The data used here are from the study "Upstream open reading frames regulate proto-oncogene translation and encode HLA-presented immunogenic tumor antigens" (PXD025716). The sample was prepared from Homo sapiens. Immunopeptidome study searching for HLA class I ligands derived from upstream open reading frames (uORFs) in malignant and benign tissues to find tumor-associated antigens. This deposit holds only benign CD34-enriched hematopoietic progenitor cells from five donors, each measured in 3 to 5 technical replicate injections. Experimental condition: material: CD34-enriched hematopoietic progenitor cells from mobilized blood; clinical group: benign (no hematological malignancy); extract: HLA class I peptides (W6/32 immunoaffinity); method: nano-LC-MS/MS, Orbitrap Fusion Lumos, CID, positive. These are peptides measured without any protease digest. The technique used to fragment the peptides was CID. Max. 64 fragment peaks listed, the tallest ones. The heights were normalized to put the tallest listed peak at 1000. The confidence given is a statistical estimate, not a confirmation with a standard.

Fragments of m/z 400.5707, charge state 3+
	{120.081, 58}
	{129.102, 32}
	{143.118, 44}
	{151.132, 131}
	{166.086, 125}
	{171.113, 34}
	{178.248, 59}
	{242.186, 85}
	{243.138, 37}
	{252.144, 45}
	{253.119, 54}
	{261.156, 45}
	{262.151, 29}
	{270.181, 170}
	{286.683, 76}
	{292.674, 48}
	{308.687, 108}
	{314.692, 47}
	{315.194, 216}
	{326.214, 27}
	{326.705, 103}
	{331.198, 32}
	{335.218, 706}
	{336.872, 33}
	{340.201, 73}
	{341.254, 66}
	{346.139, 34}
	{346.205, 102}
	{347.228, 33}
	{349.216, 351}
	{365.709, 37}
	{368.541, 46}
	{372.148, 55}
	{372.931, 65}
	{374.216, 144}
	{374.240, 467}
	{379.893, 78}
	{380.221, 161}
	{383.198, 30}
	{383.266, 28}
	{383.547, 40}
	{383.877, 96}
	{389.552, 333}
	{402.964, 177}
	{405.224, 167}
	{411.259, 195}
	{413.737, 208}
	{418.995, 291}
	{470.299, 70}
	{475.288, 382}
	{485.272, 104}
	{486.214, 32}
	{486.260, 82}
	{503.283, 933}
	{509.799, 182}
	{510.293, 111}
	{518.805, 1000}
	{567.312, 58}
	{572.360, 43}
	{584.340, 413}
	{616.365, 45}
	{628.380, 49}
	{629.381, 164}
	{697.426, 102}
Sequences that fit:
1. KVLENIELNK | 99%
Error: -1.6 ppm
Protein's organism: Homo sapiens
Order not shown by the fragments: K1-L3, N9-K10
Fragment ions: 129.102 is y1-H2O, 243.138 is y4-H2O²⁺, 252.144 is y4²⁺, 261.156 is y2, 292.674 is b5²⁺, 308.687 is y5²⁺, 341.254 is b3, 349.216 is b6²⁺, 365.709 is y6²⁺, 374.240 is y3, 405.224 is b7-NH3²⁺, 413.737 is b7²⁺, 470.299 is b4, 485.272 is y4-H2O, 486.260 is y4-NH3, 503.283 is y4, 567.312 is b5-NH3, 584.340 is b5, 616.365 is y5, 697.426 is b6